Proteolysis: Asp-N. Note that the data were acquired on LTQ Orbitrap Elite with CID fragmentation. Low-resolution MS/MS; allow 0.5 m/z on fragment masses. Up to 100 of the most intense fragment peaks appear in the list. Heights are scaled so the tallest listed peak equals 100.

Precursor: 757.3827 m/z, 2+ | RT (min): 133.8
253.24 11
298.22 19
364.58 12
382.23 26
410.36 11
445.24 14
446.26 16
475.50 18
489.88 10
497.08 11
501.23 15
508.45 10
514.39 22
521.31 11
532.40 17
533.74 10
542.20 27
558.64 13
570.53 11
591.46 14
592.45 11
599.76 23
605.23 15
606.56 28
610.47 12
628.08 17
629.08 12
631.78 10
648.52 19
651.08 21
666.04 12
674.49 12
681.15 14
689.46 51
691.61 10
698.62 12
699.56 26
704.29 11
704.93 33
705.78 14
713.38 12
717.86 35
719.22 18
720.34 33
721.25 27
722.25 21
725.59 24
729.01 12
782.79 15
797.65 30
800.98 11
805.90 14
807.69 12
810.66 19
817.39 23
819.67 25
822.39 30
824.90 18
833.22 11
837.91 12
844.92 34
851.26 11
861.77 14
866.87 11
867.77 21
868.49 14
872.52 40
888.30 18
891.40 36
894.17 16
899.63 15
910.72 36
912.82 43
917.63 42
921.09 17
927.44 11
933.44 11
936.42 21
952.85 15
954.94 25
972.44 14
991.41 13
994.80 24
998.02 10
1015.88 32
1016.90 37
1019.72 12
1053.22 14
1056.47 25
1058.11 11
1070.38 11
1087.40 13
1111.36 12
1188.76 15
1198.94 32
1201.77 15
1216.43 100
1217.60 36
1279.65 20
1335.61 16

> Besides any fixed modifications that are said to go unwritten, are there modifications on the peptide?
No reportable modification.

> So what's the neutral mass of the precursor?
From (m/z − 1.00728) × 2 we get 1512.751 Da.

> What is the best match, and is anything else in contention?
ALLPFFDLTNFES - 99%

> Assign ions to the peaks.
ion	m/z
y3	382.23
y8	972.44
y10	1216.43
b3	298.22
b5	542.20
b6	689.46
b8	917.63
b11	1279.65
b8-H2O	899.63
a5	514.39
y10 M+1	1217.60

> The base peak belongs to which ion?
What appears at m/z 1216.43 is y10, namely the last 10 residues (PFFDLTNFES), charge 1+.

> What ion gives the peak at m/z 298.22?
The identity of the m/z 298.22 peak is b3: the first 3 residues (ALL), charge 1+.

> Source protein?
Histidine biosynthesis bifunctional protein his7 (his7, O59667), residues 2 to 14.

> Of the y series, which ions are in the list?
y3, y8 and y10.